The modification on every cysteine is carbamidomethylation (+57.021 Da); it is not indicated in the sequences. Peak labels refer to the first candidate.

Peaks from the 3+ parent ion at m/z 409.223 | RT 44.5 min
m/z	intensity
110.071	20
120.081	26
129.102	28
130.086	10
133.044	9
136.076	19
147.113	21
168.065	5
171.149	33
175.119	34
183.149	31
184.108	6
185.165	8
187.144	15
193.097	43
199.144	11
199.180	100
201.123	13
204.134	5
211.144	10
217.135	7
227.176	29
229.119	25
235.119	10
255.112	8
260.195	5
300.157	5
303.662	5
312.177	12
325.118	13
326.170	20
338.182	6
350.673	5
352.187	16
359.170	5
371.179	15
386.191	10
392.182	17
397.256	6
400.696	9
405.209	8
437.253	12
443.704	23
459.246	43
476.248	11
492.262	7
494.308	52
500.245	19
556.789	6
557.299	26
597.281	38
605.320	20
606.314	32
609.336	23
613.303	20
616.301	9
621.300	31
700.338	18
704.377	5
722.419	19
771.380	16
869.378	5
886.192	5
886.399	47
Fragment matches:
- imm H, 110.071
- y(1)-18, 129.102
- y(1)-17, 130.086
- y(1), 147.113
- a(2), 199.180
- y(2), 204.134
- b(2), 227.176
- int. IDA, 300.157
- y(7)^2+, 350.673
- y(8)^2+, 386.191
- y(4), 405.209
- y(9)^2+, 443.704
- b(9)-18^2+, 459.246
- y(5), 476.248
- y(10)^2+, 500.245
- y(11)^2+, 556.789
- y(6), 613.303
- y(7), 700.338
- y(8), 771.380
- y(9)-17, 869.378
- y(9), 886.399
Candidate: ILIDASHANSGK
Reliability: very high
Lower-ranked matches: none in contention
Mods: none
Elemental formula: C52H88N16O18
Calculated mass: 1224.6463 Da
Bond coverage: 10 of 11
Neutral mass: 1224.647 Da
Residues whose order the peaks leave open: N9-S10

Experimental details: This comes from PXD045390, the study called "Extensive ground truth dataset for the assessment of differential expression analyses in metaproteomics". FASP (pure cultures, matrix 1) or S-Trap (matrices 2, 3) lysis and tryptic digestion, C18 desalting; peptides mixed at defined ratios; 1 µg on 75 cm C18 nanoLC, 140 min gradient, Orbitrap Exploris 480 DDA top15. Enzyme used for proteolysis: trypsin. How were the spectra acquired? On Orbitrap Exploris 480, using HCD.